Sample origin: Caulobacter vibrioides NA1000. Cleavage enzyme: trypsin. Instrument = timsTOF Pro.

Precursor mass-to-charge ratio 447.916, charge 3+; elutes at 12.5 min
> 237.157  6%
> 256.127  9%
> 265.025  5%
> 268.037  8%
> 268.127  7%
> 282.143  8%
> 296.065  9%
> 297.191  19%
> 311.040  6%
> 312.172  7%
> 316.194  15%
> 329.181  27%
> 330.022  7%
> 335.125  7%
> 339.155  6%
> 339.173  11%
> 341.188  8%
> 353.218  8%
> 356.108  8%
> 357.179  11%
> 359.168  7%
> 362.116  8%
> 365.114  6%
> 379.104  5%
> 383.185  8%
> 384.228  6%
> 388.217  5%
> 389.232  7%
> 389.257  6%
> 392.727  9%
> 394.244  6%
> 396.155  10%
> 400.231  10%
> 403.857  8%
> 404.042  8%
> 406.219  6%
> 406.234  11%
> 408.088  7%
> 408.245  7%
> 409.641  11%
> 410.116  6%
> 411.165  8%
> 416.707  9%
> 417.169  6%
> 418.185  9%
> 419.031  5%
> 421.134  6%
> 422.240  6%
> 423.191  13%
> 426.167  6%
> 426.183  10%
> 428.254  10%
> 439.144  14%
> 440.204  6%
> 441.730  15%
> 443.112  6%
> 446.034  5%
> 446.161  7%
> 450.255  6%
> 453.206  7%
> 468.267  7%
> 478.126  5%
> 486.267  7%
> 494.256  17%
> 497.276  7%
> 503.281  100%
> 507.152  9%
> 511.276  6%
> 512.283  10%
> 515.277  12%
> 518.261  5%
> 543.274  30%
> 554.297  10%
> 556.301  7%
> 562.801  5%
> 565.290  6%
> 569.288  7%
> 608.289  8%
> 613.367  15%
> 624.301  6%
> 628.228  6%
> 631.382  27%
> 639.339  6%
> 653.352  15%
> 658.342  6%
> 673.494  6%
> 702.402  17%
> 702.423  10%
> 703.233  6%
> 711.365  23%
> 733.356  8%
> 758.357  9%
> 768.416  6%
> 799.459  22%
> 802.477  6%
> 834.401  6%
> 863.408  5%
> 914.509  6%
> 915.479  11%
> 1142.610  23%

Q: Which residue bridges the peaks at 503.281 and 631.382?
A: The separation is 128.101, consistent with lysine (K) at residue mass 128.095.

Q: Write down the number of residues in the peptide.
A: Residue count: 13.

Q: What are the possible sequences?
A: AKEVDPAKPSATK, 99%

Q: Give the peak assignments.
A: 503.281 y5, 543.274 b5, 329.181 b3, 631.382 y6, 1142.610 y11, 711.365 b7, 799.459 y8, 297.191 internal PAK, 316.194 y6 2+, 613.367 y6-H2O, 406.234 y4, 357.179 internal PSAT, 400.231 y8 2+, 428.254 b4, 702.423 y7, 512.283 b10 2+, 486.267 y5-NH3, 384.228 internal AKPS, 914.509 y9, 562.801 y11-H2O 2+, 388.217 y4-H2O

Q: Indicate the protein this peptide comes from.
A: Glutathione hydrolase proenzyme (CCNA_00103, A0A0H3C2R7), residues 352 to 364.

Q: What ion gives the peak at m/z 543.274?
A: The m/z 543.274 peak is b5, meaning the first 5 residues (AKEVD), charge 1+.